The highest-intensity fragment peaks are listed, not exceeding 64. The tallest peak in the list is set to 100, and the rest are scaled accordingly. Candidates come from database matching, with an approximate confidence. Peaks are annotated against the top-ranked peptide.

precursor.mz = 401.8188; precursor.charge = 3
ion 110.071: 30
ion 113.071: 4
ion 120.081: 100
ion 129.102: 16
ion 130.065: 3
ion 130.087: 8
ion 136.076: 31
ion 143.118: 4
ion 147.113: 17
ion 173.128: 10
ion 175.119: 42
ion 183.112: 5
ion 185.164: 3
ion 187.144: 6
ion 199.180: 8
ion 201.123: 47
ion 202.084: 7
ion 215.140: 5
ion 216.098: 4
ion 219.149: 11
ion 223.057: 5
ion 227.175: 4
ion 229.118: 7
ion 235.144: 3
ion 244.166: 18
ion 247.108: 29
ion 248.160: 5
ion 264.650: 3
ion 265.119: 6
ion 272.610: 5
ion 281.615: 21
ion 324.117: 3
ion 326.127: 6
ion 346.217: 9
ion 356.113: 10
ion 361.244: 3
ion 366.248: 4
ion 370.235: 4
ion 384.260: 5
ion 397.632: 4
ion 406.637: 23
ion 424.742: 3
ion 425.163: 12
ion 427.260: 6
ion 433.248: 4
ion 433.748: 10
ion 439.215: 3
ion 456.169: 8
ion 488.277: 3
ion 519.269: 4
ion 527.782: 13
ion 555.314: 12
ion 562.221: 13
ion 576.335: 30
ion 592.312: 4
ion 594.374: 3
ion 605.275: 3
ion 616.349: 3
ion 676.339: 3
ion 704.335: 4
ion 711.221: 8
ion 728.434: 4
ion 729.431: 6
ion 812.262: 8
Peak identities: 175.119 [y1], 324.117 [y2], 425.163 [y3], 562.221 [y4], 281.615 [y4 2+], 711.221 [y5], 356.113 [y5 2+], 812.262 [y6], 406.637 [y6 2+], 456.169 [y7 2+], 272.610 [y4-H2O 2+], 397.632 [y6-H2O 2+], 265.119 [a2], 110.071 [H immonium], 136.076 [Y immonium]
Matches:
1. EYVTC(mmts)HTC(mmts)R (confidence 99%)
Modified residues: methylthio (MMTS) blocking on C5 and methylthio (MMTS) blocking on C8 | Monoisotopic mass: 1202.4341 Da | Explained intensity: 32% | Bonds covered: 7 of 8 | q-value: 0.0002 | Protein match: Eukaryotic translation initiation factor 2 subunit 2 (Eif2s2, A6KI11) | Species: Rattus norvegicus

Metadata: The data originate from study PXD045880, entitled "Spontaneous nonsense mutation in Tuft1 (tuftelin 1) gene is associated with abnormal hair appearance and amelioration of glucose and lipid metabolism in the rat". organism=Rattus norvegicus. Recorded for this sample: strain: BXH6 recombinant inbred; material: liver; genotype: wild type. Enzyme used for proteolysis: trypsin. The instrument was Orbitrap Exploris 480, and the fragmentation method was HCD.